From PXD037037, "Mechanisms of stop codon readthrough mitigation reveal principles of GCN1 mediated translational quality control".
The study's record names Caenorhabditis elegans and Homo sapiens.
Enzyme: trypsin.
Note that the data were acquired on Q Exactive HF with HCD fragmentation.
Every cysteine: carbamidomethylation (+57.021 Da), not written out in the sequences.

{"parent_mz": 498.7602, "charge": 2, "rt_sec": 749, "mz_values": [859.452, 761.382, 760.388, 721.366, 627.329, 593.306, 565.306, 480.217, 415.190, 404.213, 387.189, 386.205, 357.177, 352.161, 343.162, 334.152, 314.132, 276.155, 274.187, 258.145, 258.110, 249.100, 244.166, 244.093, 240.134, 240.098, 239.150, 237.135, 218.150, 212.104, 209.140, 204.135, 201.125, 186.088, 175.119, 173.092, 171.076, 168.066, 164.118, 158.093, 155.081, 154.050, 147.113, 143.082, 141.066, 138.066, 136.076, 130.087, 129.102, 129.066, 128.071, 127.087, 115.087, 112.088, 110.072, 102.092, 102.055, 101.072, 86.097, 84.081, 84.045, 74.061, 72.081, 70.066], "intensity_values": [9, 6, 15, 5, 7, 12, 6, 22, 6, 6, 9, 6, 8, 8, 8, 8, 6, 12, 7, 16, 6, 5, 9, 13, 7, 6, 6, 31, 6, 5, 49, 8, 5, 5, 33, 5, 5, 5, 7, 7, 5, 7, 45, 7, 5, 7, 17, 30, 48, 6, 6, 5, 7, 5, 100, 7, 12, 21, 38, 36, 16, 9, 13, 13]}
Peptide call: HVDQIQEK, firm
Mods: none
Elemental formula: C42H69N13O15
Monoisotopic mass: 995.5036 Da
Bonds covered: 7 of 7
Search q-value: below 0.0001
Precursor neutral mass: 995.506 Da
Order taken from the database: none
Peak annotations: 110.072 [H immonium] | 209.140 [a2] | 129.102 [y1-H2O] | 147.113 [y1] | 86.097 [L/I immonium] | 84.081 [K-NH3 immonium] | 237.135 [b2] | 130.087 [y1-NH3] | 480.217 [b4] | 101.072 [Q immonium] | 258.145 [y2-H2O] | 84.045 [E-H2O immonium] | 760.388 [y6] | 72.081 [V immonium] | 244.093 [int(DQ)] | 102.055 [E immonium] | 276.155 [y2] | 593.306 [b5] | 387.189 [y3-NH3] | 859.452 [y7] | 343.162 [int(VDQ)] | 357.177 [int(DQI)] | 334.152 [b3-H2O] | 352.161 [b3] | 258.110 [int(QE)] | 404.213 [y3] | 240.098 [int(QE-H2O)] | 386.205 [y3-H2O] | 565.306 [a5] | 721.366 [b6]